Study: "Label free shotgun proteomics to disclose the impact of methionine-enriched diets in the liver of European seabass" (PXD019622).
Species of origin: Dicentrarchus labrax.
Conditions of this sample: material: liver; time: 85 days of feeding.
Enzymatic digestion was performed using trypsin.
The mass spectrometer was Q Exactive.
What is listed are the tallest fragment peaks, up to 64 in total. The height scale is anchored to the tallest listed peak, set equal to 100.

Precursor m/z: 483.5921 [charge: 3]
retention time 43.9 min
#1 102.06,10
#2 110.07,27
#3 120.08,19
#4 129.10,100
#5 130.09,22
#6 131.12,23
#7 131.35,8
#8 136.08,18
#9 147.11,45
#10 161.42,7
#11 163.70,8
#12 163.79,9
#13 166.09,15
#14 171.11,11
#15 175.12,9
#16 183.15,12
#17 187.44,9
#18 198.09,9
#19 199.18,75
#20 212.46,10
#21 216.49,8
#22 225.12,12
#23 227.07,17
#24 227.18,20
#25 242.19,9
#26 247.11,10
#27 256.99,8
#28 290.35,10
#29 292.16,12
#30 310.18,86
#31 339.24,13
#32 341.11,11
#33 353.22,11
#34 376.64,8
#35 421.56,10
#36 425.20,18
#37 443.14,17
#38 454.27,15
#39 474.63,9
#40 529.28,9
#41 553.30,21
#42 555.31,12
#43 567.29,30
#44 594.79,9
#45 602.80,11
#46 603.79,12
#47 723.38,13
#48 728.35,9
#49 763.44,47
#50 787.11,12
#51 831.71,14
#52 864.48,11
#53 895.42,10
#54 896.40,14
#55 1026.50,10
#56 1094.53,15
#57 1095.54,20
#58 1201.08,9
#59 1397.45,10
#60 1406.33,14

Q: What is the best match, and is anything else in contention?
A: ILQDDTPIKDYK
P(correct): 99%

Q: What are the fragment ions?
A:
ion	m/z
y1+	147.11
y2+	310.18
y3+	425.20
y4+	553.30
y6+	763.44
y7+	864.48
y9+	1094.53
b2+	227.18
y1-H2O+	129.10
y1-NH3+	130.09
y2-H2O+	292.16
y10-H2O++	602.80
a2+	199.18
int PIK	339.24
int PIKD	454.27
immonium Y	136.08
y9+ 13C	1095.54

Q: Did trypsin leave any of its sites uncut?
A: 1 (after K9).

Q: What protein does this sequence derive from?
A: UV excision repair protein RAD23 (rad23aa, A0A8P4KBJ0), residues 52 to 63.

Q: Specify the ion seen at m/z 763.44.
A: m/z: 763.44 | Ion: y6+ | Description: the last 6 residues (PIKDYK), charge 1+

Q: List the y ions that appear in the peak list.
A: y1, y2, y3, y4, y6, y7 and y9.